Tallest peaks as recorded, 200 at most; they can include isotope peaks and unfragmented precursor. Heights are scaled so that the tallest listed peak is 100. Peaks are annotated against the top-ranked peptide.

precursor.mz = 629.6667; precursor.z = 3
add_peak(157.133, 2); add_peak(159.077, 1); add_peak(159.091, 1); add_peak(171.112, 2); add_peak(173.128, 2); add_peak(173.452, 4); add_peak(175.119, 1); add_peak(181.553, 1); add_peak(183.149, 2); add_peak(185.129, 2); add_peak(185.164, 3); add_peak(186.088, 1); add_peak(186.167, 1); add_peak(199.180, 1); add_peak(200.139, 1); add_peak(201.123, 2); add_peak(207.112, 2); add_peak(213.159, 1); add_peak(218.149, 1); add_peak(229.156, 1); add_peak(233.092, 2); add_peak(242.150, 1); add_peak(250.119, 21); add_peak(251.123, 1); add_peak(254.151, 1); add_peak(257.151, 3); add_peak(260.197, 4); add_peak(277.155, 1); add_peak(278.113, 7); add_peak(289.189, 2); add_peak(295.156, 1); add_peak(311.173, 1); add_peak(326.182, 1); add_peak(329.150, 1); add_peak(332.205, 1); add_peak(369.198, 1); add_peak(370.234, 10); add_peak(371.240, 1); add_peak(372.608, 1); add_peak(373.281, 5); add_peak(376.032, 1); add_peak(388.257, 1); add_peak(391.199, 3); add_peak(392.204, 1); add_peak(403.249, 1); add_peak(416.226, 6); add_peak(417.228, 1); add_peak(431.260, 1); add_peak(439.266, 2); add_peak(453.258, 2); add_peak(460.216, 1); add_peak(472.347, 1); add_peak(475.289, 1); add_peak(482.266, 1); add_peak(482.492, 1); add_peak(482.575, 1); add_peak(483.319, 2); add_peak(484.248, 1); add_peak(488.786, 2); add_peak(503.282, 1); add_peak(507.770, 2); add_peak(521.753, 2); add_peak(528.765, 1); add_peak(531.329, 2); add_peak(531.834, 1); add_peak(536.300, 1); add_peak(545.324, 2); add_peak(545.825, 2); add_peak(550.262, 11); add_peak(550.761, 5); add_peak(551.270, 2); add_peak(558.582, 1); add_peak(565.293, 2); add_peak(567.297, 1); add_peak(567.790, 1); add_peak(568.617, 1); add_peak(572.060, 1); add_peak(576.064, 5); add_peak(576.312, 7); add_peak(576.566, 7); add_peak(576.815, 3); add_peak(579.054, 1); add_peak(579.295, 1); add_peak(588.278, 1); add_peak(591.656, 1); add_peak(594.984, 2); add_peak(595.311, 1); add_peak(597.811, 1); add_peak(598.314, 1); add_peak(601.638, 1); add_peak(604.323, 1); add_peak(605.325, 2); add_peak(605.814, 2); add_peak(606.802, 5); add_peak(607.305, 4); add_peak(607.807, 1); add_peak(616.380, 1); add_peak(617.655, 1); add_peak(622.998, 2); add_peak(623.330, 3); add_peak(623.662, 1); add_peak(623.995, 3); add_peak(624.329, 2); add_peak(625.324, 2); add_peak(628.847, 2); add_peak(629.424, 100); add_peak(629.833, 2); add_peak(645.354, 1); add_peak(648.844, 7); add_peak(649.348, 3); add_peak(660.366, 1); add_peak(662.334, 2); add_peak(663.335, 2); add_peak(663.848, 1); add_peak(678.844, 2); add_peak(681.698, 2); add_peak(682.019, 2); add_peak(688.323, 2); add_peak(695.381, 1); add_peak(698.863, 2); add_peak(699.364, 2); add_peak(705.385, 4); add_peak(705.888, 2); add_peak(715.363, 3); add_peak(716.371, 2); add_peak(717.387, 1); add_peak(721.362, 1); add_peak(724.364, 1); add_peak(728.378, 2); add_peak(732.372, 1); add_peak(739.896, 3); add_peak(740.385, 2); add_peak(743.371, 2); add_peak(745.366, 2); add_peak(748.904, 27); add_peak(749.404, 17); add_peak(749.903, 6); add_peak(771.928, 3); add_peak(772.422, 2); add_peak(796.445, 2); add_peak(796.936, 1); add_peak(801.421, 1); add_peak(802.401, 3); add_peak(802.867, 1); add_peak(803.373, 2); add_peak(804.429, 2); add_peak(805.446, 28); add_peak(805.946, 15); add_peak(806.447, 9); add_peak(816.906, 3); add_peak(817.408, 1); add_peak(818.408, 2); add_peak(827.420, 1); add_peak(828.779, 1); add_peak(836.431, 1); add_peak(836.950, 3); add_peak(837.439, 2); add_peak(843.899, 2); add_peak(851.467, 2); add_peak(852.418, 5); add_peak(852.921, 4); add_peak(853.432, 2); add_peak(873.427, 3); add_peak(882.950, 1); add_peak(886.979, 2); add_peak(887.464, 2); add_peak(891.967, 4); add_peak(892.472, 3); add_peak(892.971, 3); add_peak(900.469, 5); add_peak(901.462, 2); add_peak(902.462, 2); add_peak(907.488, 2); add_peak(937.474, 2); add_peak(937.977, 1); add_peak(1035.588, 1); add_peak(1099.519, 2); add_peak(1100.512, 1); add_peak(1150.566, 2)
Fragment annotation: y2 +AK 218.15; y3 +A 289.19; y4 +V 388.26; y8 907.49; y9 +K 1035.59; y11++ +SS 605.33; y12++ +S 648.84; y13++ +L 705.39; y14++ +S 748.90; y15++ +I 805.45; y16++ +Y 886.98; y16+++ 591.66; b2 +NY 278.11; b3 +I 391.20; b8 852.42; y2-H2O 200.14; y2-NH3 201.12; y14-H2O++ 739.90; y14-NH3++ 740.39; y15-H2O++ 796.45; y15-NH3++ 796.94; b4-H2O 460.22; a2 250.12; parent-NH3+++ 624.00; internal-VAA 242.15; a2 isotope 251.12; b3 isotope 392.20; parent-NH3+++ isotope 624.33; y12++ isotope 649.35; y13++ isotope 705.89; y14++ isotope 749.40; y14++ 2nd isotope 749.90; y15++ isotope 805.95; y15++ 2nd isotope 806.45
Plausible peptides:
1) NYISLSSSKDEFKVAAK (prob. 0.99)
Monoisotopic mass: 1885.9785 Da | Precursor error: -0.1 ppm | Bonds covered: 11 of 16 | Protein's organism: Enterocloster citroniae | Observed mass: 1885.978 Da | Stretches of unproven order: D10-K13, A16-K17

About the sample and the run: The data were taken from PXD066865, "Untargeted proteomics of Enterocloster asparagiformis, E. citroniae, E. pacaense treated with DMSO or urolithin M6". Experimental condition: material: cell lysate; treatment: vehicle (DMSO); time: 4 h. Peptides were generated by digestion with trypsin. The instrument in this experiment was Orbitrap Fusion.